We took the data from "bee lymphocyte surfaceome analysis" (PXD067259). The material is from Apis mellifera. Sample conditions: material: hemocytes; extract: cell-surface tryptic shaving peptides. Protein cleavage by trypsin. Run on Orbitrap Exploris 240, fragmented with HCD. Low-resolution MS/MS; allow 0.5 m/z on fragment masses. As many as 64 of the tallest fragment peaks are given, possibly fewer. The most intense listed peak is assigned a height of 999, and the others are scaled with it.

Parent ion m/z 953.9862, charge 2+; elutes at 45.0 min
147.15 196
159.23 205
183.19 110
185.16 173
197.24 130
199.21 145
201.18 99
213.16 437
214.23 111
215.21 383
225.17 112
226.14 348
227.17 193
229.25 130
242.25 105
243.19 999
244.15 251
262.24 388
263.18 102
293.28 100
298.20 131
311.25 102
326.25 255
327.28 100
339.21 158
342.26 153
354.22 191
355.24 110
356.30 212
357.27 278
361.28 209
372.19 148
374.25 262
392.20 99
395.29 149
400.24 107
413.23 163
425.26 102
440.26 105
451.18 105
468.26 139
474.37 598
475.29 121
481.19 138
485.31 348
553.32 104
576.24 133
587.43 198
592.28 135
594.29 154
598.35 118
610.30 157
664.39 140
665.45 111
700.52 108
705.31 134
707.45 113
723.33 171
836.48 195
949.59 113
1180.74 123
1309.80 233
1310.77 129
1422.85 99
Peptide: LENQIESDYDLILVDK
Est. probability: 0.99
Mass error: +0.4 ppm; Share of listed intensity explained: 42%; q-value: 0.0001; Species: Apis mellifera; Precursor neutral mass: 1905.958 Da; Residues whose order the peaks leave open: L1-E2, S7-D10
Explained peaks:
  147.15 y1+ +K
  262.24 y2+ +D
  361.28 y3+ +V
  474.37 y4+ +L
  587.43 y5+ +I
  700.52 y6+ +L
  1180.74 y10+
  1309.80 y11+ +E
  1422.85 y12+ +I
  243.19 b2+ +LE
  357.27 b3+ +N
  485.31 b4+ +Q
  598.35 b5+ +I
  225.17 b2-H2O+
  339.21 b3-H2O+
  468.26 b4-NH3+
  215.21 a2+
  475.29 y4+ isotope
  1310.77 y11+ isotope